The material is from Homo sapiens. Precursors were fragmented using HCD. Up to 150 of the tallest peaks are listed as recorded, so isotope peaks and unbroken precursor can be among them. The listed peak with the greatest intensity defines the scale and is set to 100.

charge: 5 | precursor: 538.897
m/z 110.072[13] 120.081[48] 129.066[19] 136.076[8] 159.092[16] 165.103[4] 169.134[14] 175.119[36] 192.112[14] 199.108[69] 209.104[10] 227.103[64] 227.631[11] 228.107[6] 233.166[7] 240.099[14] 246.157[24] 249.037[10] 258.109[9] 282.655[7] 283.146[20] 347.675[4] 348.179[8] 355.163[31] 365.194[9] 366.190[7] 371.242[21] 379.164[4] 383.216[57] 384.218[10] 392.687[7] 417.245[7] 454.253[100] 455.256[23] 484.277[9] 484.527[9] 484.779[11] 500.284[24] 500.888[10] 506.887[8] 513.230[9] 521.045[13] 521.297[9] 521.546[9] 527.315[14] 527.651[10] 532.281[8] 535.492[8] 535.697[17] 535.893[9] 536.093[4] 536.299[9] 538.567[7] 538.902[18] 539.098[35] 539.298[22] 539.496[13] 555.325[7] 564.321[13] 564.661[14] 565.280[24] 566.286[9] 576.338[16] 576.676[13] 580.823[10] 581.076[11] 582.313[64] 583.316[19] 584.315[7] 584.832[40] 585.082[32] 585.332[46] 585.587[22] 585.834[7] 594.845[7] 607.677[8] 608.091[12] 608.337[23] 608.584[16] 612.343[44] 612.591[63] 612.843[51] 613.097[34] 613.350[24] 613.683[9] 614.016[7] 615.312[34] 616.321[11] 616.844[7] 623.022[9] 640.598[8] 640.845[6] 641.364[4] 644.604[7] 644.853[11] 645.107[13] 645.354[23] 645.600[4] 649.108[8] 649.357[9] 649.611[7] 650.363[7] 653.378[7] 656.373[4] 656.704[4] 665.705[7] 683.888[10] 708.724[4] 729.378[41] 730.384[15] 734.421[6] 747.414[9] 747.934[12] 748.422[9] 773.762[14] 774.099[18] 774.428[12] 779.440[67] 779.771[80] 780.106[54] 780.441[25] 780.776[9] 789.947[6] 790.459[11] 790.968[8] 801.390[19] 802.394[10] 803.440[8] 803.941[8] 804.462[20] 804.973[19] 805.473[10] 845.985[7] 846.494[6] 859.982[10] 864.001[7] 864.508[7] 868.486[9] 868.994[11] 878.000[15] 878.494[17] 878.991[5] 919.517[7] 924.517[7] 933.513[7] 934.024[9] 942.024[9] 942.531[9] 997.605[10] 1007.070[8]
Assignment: PEQPVTLRASLRDEKGALFQAHAR, 0.90
Molecular formula: C117H192N38O35
Calculated monoisotopic mass: 2689.4412 Da
Share of listed intensity explained: 39%
Fragment assignments: y(4) 454.253 | y(21)+++ iso1 779.771 | a(2) 199.108 | y(21)+++ 779.440 | b(2) 227.103 | y(5) 582.313 | y(3) 383.216 | y(21)+++ iso2 780.106 | imm F 120.081 | y(6) 729.378 | y(1) 175.119 | b(3) 355.163 | y(21)+++ iso3 780.441 | y(2) 246.157 | y(4) iso1 455.256 | TLR internal 371.242 | y(5)-NH3++ 283.146 | y(5) iso1 583.316 | parent-NH3^5 iso1 535.697 | y(6) iso1 730.384 | y(3)++ 192.112 | imm H 110.072 | y(4)++ 227.631 | y(3) iso1 384.218 | parent-NH3^5 iso2 535.893 | y(6)++ 365.194 | parent-NH3^5 535.492 | y(3)-NH3 366.190 | y(5) iso2 584.315 | b(2) iso1 228.107 | parent-NH3^5 iso3 536.093